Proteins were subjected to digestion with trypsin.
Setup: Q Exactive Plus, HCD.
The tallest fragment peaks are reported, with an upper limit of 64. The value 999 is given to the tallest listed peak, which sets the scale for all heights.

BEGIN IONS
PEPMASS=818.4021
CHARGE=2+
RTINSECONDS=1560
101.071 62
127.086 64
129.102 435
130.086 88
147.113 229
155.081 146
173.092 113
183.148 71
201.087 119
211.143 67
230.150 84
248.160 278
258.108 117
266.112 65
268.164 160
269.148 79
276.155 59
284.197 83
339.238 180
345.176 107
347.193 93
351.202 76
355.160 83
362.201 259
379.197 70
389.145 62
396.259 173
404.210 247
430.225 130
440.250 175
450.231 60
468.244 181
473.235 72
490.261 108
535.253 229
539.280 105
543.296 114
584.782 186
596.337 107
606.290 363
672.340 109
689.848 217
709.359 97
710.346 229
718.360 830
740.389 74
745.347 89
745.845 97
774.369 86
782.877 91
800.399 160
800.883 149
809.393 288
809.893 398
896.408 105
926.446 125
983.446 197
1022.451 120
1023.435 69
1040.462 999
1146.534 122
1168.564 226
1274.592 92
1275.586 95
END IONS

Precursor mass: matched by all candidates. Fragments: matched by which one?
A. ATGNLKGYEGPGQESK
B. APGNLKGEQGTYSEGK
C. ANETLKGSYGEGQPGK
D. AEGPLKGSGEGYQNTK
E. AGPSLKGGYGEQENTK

D, AEGPLKGSGEGYQNTK. Matched b and y fragment ions: 4 for A, 3 for B, 4 for C, 22 for D and 6 for E.

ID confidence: 99%
What each peak is:
immonium Q: 101.071
int. GP-CO: 127.086
y1-H2O: 129.102
y1-NH3: 130.086
y1: 147.113
int. GP: 155.081
a2: 173.092
int. PL-CO: 183.148
b2: 201.087
int. PL: 211.143
y2-H2O: 230.150
y2: 248.160
b3: 258.108
int. GPL: 268.164
int. PLK: 339.238
y3-NH3: 345.176
b4: 355.160
y3: 362.201
int. GPLK: 396.259
a5: 440.250
b5-H2O: 450.231
b5: 468.244
y4-NH3: 473.235
y4: 490.261
y11²⁺: 584.782
b6: 596.337
y13²⁺: 689.848
y14-H2O²⁺: 709.359
y6: 710.346
y14²⁺: 718.360
b8: 740.389
b15²⁺: 745.347
b15²⁺ 13C: 745.845
y15-NH3²⁺: 774.369
y15²⁺: 782.877
precursor-H2O²⁺: 809.393
precursor-NH3²⁺: 809.893
y8: 896.408
y9: 983.446
y10-H2O: 1022.451
y10-NH3: 1023.435
y10: 1040.462
b12: 1146.534
y11: 1168.564
b13: 1274.592
b13 13C: 1275.586